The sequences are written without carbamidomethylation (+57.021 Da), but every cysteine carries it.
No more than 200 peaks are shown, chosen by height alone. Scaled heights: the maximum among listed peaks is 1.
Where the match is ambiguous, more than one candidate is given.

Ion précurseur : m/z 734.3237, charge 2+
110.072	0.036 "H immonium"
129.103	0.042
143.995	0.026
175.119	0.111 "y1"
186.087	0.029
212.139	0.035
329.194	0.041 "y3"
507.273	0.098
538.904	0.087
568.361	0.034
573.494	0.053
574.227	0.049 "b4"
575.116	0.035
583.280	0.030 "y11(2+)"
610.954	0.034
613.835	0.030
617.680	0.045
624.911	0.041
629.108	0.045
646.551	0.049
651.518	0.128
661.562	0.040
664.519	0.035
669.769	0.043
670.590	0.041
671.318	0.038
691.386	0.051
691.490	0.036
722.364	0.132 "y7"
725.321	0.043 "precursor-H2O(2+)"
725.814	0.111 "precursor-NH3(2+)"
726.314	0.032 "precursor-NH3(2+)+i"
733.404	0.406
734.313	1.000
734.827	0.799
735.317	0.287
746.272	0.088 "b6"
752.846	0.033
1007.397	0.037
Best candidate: [Acetyl]-MERDGDQAGHGPR (90%)
Mods: acetylation on the N-terminus
Chemical formula: C57H90N22O22S
Monoisotopic mass: 1466.6321 Da
Mass error: +0.5 ppm
Matched intensity: 16%
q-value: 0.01
Taxon: Mus musculus
Neutral mass: 1466.633 Da
Stretches of unproven order: M1-E2, R3-D4, G5-D6, Q7-H10, G11-P12

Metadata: The sample derives from Mus musculus. Recorded for this sample: strain: GAN-KP gastric cancer cells; material: extracellular vesicles from conditioned medium. Enzyme: trypsin. What were the spectra measured on? Q Exactive.